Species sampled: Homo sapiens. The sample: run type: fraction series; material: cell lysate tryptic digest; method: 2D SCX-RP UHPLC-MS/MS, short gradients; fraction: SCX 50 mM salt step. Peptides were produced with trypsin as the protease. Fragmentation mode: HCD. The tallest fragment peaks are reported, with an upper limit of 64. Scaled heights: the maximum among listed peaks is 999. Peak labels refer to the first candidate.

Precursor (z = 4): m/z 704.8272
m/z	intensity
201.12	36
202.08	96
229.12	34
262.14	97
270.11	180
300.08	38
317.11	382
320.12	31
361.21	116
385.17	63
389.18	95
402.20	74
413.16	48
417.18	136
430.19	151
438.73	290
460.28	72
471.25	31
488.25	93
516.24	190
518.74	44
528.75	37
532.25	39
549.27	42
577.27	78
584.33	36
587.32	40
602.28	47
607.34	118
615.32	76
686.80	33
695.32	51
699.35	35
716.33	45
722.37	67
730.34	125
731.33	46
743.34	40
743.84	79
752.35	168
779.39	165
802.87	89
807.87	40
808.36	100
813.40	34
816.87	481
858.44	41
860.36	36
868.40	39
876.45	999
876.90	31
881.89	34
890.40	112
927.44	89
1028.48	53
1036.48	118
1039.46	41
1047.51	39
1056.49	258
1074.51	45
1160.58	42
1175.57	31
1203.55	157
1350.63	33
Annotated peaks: y2 +DK 262.14, y3 +V 361.21, y4 +V 460.28, y5 +F 607.34, y6 +D 722.37, y7 +G 779.39, y8 +P 876.45, y8^2 438.73, y9 +C[+57.0215] 1036.48, y9^2 518.74, b2 +SN 202.08, b3 +D 317.11, b4 +L 430.19, b5 +F 577.27, b10 1160.58, b13^2 +DNN 752.35, b14^2 +E 816.87, b15^2 +F 890.40, y8-18 858.44, b3-17 300.08, b4-17 413.16, b13-17^2 743.84, b14-18^2 807.87, b14-17^2 808.36, b15-17^2 881.89, a4 402.20, a5 549.27, internal DL-28 201.12, internal DL 229.12, internal PGD 270.11, internal GDF 320.12, internal PGDF 417.18, internal PVHH 471.25, internal PGDFV 516.24, internal PVHHL 584.33, internal PGDFVV 615.32, internal PVHHLD 699.35
Best match: SNDLFPVHHLDNNEFC[+57.0215]PGDFVVDK as its M+1 isotope (confidence 90%)
Monoisotopic mass: 2814.2708 Da
Matched intensity: 74%
Cleavages seen: 15 of 23
Protein match: (E3-independent) E2 ubiquitin-conjugating enzyme (UBE2O, Q9C0C9)
Location: 570-593
Protein's organism: Homo sapiens
Observed mass: 2815.280 Da (M+1 peak)
Order not shown by the fragments: S1-N2, P6-L10, D11-N13, D23-K24